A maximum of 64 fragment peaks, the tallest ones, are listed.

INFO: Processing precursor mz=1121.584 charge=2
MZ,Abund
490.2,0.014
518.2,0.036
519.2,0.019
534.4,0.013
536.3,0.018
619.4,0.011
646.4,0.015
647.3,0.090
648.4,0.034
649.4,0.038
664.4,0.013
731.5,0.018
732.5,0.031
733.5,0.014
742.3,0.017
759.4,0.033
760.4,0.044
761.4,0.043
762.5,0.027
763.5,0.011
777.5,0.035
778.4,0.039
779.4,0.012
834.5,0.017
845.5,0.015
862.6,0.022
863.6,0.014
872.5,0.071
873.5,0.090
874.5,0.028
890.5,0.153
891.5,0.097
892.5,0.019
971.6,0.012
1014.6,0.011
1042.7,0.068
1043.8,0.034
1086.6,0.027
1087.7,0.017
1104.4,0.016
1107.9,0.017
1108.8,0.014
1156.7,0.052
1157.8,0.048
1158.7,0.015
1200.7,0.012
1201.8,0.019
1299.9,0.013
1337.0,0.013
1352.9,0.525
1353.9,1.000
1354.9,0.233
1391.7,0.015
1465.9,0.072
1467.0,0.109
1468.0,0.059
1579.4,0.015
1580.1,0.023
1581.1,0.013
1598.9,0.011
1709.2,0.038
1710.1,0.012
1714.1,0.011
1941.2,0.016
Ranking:
- QDAGYEIIPVNPTIDEALGVK - highly likely
Monoisotopic mass: 2241.1529 Da
Source protein: Uncharacterized protein YneT (yneT, Q45065)
Position in protein: 40-60
Species: Bacillus subtilis
Peptide ends: one end was not made by the enzyme
Order not shown by the fragments: Q1-I7, P9-V10, P12-I14, D15-K21
What each peak is: 1352.9: y13; 890.5: b8; 891.5: b8 13C; 873.5: b8-NH3; 647.3: b6-NH3; 1465.9: y14; 872.5: b8-H2O; 1042.7: y10; 1156.7: y11; 760.4: b7-NH3; 518.2: b5-NH3; 777.5: b7; 648.4: b6-NH3 13C; 1043.8: y10 13C; 759.4: b7-H2O; 874.5: b8-NH3 13C; 1086.6: b10; 862.6: a8; 731.5: y7; 1087.7: b10 13C; 1200.7: b11

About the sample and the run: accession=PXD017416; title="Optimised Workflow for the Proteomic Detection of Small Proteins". Sample species: Bacillus subtilis subsp. subtilis str. 168. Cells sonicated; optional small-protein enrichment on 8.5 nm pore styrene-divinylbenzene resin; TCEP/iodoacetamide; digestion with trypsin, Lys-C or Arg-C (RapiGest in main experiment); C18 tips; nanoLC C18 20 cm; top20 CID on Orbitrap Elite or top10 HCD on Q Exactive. The digesting enzyme was trypsin. Fragmentation technique: CID. Fragment m/z values are accurate only to about 0.5.